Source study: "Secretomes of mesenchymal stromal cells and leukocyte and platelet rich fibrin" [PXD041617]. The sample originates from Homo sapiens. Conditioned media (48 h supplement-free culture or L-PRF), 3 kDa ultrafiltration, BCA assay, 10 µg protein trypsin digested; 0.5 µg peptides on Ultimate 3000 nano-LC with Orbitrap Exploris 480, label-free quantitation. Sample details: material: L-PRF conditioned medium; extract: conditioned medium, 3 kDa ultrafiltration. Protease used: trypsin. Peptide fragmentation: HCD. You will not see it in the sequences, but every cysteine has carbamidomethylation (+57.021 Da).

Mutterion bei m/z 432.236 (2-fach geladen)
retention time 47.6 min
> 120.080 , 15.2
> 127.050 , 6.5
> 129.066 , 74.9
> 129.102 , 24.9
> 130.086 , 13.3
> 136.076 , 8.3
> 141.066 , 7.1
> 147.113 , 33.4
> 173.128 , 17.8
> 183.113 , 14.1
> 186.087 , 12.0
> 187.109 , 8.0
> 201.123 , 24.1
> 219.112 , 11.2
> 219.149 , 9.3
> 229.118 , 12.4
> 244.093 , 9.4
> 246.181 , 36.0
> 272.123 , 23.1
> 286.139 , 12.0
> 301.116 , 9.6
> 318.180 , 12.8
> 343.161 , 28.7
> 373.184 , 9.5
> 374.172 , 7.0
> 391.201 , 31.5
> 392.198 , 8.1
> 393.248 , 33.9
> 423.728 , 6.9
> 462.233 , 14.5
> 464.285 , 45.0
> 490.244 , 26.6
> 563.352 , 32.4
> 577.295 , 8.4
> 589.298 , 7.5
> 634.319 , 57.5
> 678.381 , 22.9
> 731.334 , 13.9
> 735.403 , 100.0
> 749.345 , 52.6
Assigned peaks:
| m/z | ion |
|---|---|
| 147.113 | y1 |
| 246.181 | y2 |
| 393.248 | y3 |
| 464.285 | y4 |
| 563.352 | y5 |
| 678.381 | y6 |
| 735.403 | y7 |
| 129.066 | b2 |
| 186.087 | b3 |
| 301.116 | b4 |
| 129.102 | y1-H2O |
| 130.086 | y1-NH3 |
| 219.112 | internal-AF |
| 244.093 | internal-AGD |
| 272.123 | internal-GDV |
| 286.139 | internal-DVA |
| 318.180 | internal-VAF |
| 343.161 | internal-AGDV |
| 120.080 | imm. F |
Leading candidate: GAGDVAFVK - 99%
Modifications: none
Chemical formula: C39H62N10O12
Bond coverage: 7 of 8
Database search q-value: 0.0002
Measured neutral mass: 862.457 Da